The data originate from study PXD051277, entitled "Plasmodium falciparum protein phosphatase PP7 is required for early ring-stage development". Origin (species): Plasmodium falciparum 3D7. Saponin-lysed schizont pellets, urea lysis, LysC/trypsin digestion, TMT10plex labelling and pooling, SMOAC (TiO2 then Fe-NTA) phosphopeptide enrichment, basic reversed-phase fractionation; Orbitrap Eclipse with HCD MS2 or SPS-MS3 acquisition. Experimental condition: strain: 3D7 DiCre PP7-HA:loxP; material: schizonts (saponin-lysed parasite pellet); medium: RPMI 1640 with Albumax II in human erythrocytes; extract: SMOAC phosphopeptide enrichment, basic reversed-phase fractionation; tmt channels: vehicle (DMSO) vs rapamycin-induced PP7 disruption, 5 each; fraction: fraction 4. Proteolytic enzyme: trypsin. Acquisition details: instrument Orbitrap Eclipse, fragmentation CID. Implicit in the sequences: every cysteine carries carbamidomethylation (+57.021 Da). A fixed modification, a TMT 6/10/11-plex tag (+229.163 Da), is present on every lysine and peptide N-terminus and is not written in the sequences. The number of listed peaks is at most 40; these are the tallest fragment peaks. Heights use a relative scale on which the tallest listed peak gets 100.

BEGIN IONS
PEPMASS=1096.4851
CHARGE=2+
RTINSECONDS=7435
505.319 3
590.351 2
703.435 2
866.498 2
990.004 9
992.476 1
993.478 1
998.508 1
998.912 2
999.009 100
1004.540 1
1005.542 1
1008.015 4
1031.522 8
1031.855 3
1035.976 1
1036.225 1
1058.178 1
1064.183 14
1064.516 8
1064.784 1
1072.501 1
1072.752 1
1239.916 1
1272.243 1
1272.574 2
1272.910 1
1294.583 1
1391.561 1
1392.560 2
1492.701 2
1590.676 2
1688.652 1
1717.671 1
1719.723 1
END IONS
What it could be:
#1 FVNIYS(+79.97)S(+79.97)NEEDEK 90%
Mods: phosphorylation on S6 and phosphorylation on S7
Formula: C84[13C]8H142N18[15N]2O37P2
Bonds covered: 5 of 12
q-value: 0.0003
Source protein: Phosphatidylinositol 4-kinase, putative (PF3D7_0419900, B9ZSJ6)
Species: Plasmodium falciparum
Observed mass: 2190.956 Da
Order not shown by the fragments: F1-N3, N8-D11, E12-K13
Explained peaks: 505.32 y2 | 590.35 b3 | 703.44 b4 | 866.50 b5 | 992.48 y6 | 993.48 y6 M+1 | 1391.56 y9-H3PO4 | 1392.56 y9-H3PO4 M+1